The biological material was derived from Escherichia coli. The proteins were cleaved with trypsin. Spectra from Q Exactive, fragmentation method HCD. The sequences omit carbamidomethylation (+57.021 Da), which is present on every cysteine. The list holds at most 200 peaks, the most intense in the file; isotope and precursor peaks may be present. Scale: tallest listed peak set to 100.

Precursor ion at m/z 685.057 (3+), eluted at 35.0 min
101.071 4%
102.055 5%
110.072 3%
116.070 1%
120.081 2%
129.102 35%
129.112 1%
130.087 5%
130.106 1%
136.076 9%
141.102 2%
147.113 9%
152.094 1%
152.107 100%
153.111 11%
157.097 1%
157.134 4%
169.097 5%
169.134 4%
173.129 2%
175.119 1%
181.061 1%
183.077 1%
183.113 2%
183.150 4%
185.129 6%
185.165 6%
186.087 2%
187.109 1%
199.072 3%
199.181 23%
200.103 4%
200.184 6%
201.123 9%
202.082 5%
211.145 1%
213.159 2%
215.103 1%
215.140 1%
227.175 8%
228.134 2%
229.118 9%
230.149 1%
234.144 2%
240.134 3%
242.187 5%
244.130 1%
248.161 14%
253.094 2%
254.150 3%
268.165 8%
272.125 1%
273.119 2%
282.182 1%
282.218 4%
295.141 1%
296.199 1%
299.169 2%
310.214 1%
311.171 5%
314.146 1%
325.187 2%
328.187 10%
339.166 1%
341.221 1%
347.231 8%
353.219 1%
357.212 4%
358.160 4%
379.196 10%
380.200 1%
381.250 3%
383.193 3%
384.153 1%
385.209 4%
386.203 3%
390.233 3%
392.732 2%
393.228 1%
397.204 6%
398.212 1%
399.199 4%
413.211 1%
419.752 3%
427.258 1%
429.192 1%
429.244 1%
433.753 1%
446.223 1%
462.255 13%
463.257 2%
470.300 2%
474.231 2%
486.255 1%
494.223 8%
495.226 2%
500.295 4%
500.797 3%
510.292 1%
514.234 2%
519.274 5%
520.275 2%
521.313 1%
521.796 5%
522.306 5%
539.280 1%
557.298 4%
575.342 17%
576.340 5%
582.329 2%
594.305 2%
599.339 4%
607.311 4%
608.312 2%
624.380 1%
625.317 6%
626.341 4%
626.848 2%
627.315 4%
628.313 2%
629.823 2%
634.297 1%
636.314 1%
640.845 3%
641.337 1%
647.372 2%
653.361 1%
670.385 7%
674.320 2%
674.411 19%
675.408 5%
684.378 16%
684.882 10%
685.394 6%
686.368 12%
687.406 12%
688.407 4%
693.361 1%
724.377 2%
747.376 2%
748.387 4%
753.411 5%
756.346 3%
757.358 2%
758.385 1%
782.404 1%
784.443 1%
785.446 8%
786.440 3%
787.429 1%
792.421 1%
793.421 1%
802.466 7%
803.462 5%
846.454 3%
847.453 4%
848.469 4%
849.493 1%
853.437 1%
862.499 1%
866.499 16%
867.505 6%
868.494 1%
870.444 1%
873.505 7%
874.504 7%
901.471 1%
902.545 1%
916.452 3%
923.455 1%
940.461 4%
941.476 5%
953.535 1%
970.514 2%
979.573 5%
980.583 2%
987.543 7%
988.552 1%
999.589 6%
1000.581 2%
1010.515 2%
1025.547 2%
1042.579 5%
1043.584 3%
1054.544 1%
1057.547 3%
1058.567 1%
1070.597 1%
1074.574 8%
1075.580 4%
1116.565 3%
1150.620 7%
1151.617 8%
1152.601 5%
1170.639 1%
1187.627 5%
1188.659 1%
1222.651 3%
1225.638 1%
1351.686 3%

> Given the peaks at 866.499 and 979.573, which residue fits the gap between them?
Delta = 113.074; match: leucine or isoleucine (L/I) (residue mass 113.084).

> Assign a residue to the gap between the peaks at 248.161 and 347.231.
The difference is 99.070, which corresponds to valine (V), residue mass 99.068.

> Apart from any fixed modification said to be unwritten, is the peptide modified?
Yes, report crotonylation on K7.

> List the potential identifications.
IKDIEAK[+68.0262]LSNAQVIDVTK (confidence 99%)

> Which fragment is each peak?
101.071 imm(Q)
102.055 imm(E)
116.070 y2-NH3++
129.102 y1-H2O
130.087 y1-NH3
130.106 y1-H2O iso1
147.113 y1
230.149 y2-H2O
242.187 b2
248.161 y2
273.119 int. SNA
299.169 int. AQV
314.146 int. NAQ
328.187 int. VID
341.221 int. QVI
347.231 y3
357.212 b3
358.160 int. DIE
381.250 int. AK[+68.0262]L
386.203 int. LSNA
392.732 y7-H2O++
393.228 y7-NH3++
413.211 int. NAQV
427.258 int. VIDV
433.753 b7++
462.255 y4
463.257 y4 iso1
470.300 b4
486.255 int. KDIE
510.292 int. IEAK[+68.0262]
575.342 y5
576.340 y5 iso1
582.329 b10-NH3++
599.339 b5
626.341 b11++
626.848 b11++ iso1
653.361 b6-NH3
670.385 b6
674.411 y6
675.408 y6 iso1
784.443 y7-H2O
785.446 y7-NH3
792.421 y14++
802.466 y7
803.462 y7 iso1
866.499 b7
867.505 b7 iso1
873.505 y8
874.504 y8 iso1
970.514 y9-NH3
979.573 b8
980.583 b8 iso1
987.543 y9
988.552 y9 iso1
1057.547 y10-NH3
1074.574 y10
1075.580 y10 iso1
1170.639 y11-NH3